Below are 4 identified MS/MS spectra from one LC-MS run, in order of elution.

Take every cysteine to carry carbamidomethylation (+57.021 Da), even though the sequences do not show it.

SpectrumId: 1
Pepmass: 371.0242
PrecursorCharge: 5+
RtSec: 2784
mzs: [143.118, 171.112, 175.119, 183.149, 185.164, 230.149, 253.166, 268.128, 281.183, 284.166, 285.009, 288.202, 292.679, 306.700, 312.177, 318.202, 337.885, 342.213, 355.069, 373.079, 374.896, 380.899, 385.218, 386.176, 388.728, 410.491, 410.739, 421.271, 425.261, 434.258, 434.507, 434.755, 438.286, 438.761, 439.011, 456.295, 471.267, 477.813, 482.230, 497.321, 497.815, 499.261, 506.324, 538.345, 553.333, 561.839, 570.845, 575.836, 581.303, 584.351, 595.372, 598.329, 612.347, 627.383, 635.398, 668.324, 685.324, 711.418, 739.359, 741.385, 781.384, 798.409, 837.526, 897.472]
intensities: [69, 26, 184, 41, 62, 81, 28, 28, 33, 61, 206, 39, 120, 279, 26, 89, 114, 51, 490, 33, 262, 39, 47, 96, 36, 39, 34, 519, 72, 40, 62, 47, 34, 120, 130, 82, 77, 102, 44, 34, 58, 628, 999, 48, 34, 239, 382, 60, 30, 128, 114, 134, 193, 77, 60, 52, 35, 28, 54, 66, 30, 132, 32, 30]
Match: VLRDNIQ(+0.98)GITKPAIRR
Conf.: 0.90
Annotation:
* 143.118 = int GI-CO
* 171.112 = int GI
* 175.119 = y1
* 185.164 = a2
* 230.149 = int TK
* 281.183 = y7^3
* 306.700 = y5^2
* 337.885 = y9^3
* 380.899 = y10^3
* 385.218 = int LRD
* 386.176 = int RDN
* 421.271 = y7^2
* 477.813 = y8^2
* 497.321 = y9-H2O^2
* 497.815 = y9-NH3^2
* 499.261 = int LRDN
* 506.324 = y9^2
* 561.839 = y10-H2O^2
* 570.845 = y10^2
* 581.303 = b5-NH3
* 595.372 = y5-NH3
* 598.329 = b5
* 627.383 = y11^2
* 711.418 = b6
* 897.472 = b8

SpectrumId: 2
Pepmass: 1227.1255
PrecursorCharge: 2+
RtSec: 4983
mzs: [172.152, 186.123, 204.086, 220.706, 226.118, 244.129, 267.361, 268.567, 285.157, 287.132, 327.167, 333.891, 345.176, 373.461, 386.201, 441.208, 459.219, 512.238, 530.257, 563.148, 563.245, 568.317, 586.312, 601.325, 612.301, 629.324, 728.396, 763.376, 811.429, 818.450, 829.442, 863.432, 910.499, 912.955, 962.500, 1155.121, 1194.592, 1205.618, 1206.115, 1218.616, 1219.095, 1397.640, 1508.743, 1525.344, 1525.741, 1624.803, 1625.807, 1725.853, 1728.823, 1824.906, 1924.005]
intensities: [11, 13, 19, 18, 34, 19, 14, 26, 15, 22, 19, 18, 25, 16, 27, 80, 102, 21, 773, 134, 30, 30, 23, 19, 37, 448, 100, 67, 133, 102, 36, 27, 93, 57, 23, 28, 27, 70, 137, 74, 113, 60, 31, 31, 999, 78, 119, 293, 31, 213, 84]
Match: (+43.01)-TVTNAVVTVPAYFNDSQRQATK
Conf.: 0.90
Annotation:
* 226.118 = b2-H2O
* 244.129 = b2
* 285.157 = int NAV
* 327.167 = b3-H2O
* 345.176 = b3
* 386.201 = int VTNA
* 441.208 = b4-H2O
* 459.219 = b4
* 530.257 = b5
* 612.301 = b6-NH3
* 629.324 = b6
* 728.396 = b7
* 763.376 = y13^2
* 811.429 = b8-H2O
* 818.450 = y7
* 829.442 = b8
* 863.432 = y15^2
* 910.499 = b9-H2O
* 912.955 = y16^2
* 962.500 = y17^2
* 1194.592 = y10
* 1218.616 = prec-NH3^2
* 1525.741 = y13
* 1624.803 = y14
* 1625.807 = y14 M+1
* 1725.853 = y15
* 1824.906 = y16
* 1924.005 = y17

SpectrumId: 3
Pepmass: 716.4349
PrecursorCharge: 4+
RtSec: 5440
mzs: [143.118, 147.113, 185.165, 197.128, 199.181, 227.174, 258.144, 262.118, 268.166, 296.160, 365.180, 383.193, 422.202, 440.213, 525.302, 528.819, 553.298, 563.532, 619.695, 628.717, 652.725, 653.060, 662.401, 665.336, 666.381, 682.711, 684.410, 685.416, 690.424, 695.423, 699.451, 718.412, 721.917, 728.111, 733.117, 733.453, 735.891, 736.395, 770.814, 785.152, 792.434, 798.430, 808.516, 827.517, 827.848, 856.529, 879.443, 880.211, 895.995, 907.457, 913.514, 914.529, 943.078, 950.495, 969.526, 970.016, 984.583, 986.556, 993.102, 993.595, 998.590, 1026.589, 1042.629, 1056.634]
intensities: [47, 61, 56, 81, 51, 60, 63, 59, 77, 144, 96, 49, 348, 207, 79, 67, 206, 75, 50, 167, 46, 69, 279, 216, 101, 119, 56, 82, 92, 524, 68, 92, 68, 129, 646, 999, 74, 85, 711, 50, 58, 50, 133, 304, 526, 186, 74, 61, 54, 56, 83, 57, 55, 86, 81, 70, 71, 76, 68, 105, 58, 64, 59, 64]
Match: (-17.03)-QLASGLLLVTGPLVLNRVPLRRTHQK
Conf.: 0.90
Annotation:
* 147.113 = y1
* 197.128 = a2
* 199.181 = int LL-CO
* 227.174 = int LL
* 258.144 = y2-NH3
* 268.166 = a3
* 296.160 = b3
* 365.180 = b4-H2O
* 383.193 = b4
* 422.202 = b5-H2O
* 440.213 = b5
* 525.302 = a6
* 553.298 = b6
* 628.717 = y16^3
* 662.401 = y17^3
* 666.381 = b7
* 695.423 = y18^3
* 733.117 = y19^3
* 733.453 = y19^3 M+1
* 770.814 = y20^3
* 808.516 = y21^3
* 827.517 = y22^3
* 827.848 = y22^3 M+1
* 856.529 = y23^3
* 880.211 = y24^3
* 984.583 = y17-NH3^2
* 993.102 = y17^2
* 993.595 = y17^2 M+1
* 1042.629 = y18^2

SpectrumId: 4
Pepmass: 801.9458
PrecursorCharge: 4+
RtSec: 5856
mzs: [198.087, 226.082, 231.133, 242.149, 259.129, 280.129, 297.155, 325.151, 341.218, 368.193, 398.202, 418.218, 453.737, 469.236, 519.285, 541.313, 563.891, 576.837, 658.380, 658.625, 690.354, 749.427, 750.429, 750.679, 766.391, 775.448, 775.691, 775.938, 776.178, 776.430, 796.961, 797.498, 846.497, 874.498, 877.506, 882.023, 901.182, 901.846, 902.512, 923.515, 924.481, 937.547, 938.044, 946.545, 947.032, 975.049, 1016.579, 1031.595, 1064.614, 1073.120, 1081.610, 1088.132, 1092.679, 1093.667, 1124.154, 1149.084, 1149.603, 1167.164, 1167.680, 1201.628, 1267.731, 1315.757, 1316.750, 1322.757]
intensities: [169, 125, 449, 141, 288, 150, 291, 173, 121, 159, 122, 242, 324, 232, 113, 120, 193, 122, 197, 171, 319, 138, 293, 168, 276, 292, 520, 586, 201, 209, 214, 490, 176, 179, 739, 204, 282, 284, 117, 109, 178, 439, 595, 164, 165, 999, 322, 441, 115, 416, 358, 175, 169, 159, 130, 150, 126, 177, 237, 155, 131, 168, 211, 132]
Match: (+42.01)-M(+15.99)SQVAPSLSALIGEAVGARLIAHAGSLTNLAK
Conf.: 0.90
Annotation:
* 749.427 = y23^3
* 796.961 = y16^2
* 846.497 = y17^2
* 874.498 = y9
* 877.506 = y27^3
* 882.023 = y18^2
* 901.182 = y28^3
* 937.547 = y19-H2O^2
* 938.044 = y19-NH3^2
* 946.545 = y19^2
* 975.049 = y20^2
* 1031.595 = y21^2
* 1088.132 = y22^2
* 1167.164 = y24^2
* 1201.628 = b24^2
* 1315.757 = y27^2

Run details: The sample analysed here came from Homo sapiens. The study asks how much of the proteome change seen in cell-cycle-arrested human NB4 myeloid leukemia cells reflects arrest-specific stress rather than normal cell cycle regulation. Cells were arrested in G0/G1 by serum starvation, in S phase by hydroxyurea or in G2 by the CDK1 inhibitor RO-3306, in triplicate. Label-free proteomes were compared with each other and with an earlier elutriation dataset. Recorded for this sample: strain: NB4; material: cells; medium: RPMI-1640; method: label-free nanoLC-MS/MS, Q Exactive, Top10 HCD. For digestion, trypsin was used. Frag. method: HCD.